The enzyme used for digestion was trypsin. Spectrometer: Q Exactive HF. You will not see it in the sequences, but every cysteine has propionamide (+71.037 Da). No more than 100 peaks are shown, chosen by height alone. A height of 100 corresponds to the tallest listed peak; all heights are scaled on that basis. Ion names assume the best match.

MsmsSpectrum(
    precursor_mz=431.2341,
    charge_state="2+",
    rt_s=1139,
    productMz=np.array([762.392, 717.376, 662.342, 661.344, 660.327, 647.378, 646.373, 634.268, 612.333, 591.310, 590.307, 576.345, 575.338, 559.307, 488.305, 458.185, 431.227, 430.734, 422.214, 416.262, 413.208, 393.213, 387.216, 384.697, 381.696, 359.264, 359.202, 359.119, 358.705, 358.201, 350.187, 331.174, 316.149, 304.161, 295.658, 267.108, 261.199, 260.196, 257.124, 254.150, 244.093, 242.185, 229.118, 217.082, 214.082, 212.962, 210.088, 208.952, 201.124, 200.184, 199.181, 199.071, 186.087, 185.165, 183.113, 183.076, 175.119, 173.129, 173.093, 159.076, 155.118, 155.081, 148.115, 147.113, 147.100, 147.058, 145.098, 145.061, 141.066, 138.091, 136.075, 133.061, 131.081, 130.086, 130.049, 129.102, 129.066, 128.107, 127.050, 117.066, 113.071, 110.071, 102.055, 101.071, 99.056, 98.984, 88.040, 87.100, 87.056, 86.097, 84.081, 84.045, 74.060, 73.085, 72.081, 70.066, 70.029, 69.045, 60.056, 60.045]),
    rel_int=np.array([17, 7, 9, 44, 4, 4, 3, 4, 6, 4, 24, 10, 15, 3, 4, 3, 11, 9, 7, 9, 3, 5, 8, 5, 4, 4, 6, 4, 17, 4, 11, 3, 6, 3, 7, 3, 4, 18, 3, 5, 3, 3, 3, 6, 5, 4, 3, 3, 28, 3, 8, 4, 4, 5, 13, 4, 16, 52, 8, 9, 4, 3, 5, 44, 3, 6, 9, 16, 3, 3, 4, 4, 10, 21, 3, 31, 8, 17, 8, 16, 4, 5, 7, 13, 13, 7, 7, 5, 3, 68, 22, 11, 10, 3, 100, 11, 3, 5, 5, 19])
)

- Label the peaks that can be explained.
  y1+ +R (175.119), y3+ +QL (416.262), y4+ +C (590.307), y4++ (295.658), y5+ +A (661.344), y5++ (331.174), y6+ +T (762.392), y6++ (381.696), b2+ +VT (201.124), b2-H2O+ (183.113), b3-H2O+ (254.150), a2+ (173.129), immonium V (72.081), immonium T (74.060), immonium Q-NH3 (84.045), immonium L/I (86.097), immonium Q (101.071), immonium V isotope (73.085), immonium L/I isotope (87.100), y4+ isotope (591.310), y5+ isotope (662.342)

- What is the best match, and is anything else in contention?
  VTACQLR 0.99

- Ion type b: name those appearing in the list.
  b2.